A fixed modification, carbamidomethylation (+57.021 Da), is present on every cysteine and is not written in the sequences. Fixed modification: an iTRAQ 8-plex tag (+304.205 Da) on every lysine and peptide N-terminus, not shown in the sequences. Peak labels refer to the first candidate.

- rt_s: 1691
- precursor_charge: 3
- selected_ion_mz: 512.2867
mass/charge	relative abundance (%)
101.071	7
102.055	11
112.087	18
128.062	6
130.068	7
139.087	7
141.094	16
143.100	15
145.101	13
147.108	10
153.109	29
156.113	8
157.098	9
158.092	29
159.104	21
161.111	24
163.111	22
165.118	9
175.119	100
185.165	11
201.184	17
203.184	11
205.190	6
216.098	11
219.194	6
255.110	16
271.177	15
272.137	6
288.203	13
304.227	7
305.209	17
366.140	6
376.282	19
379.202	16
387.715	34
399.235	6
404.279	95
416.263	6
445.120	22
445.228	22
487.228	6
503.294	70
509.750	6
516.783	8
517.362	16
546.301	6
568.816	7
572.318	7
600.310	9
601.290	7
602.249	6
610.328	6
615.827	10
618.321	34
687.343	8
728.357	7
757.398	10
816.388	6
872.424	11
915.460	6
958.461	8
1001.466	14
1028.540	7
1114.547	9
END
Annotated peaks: y1 175.119, b1 404.279, y4 503.294, y6^2 387.715, y5 618.321, y1-NH3 158.092, y7^2 445.228, imm. R-NH3 112.087, whole tag 305.209, b2 517.362, y6-NH3^2 379.202, y2-NH3 271.177, y8-NH3 1001.466, y2 288.203, y7-NH3 872.424, imm. E 102.055, int SQ 216.098, y6-NH3 757.398, y5-H2O 600.310, y9-NH3 1114.547, b6^2 516.783, y5-NH3 601.290, imm. Q 101.071, y3-NH3 399.235, int RDSQ 487.228, y3 416.263, int DR 272.137, y8^2 509.750
Proposed peptides:
1. VIEDRDSQLR - 0.99
Mods: only the fixed ones | Formula: C57[13C]7H111N20[15N]O22 | Monoisotopic mass: 1533.8418 Da | Matched intensity: 60% | Bond coverage: 9 of 9 | Measured neutral mass: 1533.838 Da | Residues the ladder does not order: none

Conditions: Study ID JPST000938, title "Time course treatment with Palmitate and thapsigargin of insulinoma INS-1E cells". Sample source (organism): Rattus rattus. Proteins were proteolysed with trypsin. Recorded with HCD fragmentation (instrument: LTQ Orbitrap Velos).